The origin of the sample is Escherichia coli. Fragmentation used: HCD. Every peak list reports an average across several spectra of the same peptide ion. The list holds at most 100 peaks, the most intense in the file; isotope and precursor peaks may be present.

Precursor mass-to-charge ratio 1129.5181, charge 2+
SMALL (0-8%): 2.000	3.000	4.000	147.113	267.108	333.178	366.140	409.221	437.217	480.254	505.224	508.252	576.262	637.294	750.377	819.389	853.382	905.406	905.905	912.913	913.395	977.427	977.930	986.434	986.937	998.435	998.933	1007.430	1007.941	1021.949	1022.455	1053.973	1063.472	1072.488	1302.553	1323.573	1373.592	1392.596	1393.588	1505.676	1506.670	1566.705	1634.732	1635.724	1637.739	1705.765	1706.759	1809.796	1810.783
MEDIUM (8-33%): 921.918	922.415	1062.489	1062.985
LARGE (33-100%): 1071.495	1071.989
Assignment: VAEHAEIC(+57.02)GRC(+57.02)VSNVAGDGEK 90%
Molecular formula: C90H148N30O34S2
Bond coverage: 8 of 20
Protein: Isoleucine--tRNA ligase (ileS, P00956)
Location: 914-934
Order not fixed by the main ion series: V1-H4, C8-V15, G17-D18, G19-E20
Matched peaks: 147.113 y(1); 333.178 y(3); 505.224 y(5); 576.262 y(6); 437.217 b(4); 508.252 b(5); 637.294 b(6); 750.377 b(7); 409.221 a(4); 480.254 a(5); 267.108 EH internal